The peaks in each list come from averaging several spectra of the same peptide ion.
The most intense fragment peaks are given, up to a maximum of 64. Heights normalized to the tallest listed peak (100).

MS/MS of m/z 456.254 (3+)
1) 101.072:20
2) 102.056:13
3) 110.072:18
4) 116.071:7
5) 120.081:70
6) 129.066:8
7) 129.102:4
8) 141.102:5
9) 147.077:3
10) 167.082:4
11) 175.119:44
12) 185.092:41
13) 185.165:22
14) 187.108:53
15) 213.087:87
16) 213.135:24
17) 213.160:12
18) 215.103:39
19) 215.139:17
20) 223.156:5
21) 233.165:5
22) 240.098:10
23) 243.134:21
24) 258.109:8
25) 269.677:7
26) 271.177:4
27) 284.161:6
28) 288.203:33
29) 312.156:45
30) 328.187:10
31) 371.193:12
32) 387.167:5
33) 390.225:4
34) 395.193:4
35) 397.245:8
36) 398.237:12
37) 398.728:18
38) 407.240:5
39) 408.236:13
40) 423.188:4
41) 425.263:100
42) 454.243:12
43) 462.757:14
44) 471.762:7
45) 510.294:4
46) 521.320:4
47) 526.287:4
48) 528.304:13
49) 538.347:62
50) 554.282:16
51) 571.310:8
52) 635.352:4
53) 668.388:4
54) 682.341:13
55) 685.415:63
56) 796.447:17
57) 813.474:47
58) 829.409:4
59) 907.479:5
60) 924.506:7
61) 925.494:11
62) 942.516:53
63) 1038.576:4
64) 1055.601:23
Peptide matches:
- PDVLEQFIHLR - 99%
Molecular formula: C63H99N17O17; Calculated monoisotopic mass: 1365.7405 Da; Intensity explained: 86%; Order not fixed by the main ion series: none
Peak assignments: 175.119 y1 +R; 288.203 y2 +L; 425.263 y3 +H; 213.135 y3(2+); 538.347 y4 +I; 269.677 y4(2+); 685.415 y5 +F; 813.474 y6 +Q; 407.240 y6(2+); 471.762 y7(2+) +E; 1055.601 y8 +L; 528.304 y8(2+); 635.352 y10(2+) +DV; 213.087 b2 +PD; 312.156 b3 +V; 554.282 b5 +LE; 682.341 b6 +Q; 829.409 b7 +F; 271.177 y2-17; 408.236 y3-17; 521.320 y4-17; 668.388 y5-17; 796.447 y6-17; 398.728 y6-17(2+); 462.757 y7-18(2+); 1038.576 y8-17; 185.092 a2; 284.161 a3; 526.287 a5; 185.165 VL-28 internal; 187.108 DV-28 internal; 213.160 VL internal; 215.103 DV internal; 215.139 LE-28 internal; 240.098 EQ-18 internal; 243.134 LE internal; 258.109 EQ internal; 328.187 DVL internal; 371.193 LEQ internal; 101.072 Q immonium; 102.056 E immonium; 110.072 H immonium; 120.081 F immonium

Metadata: This sample is of Escherichia coli origin. Which fragmentation method? HCD.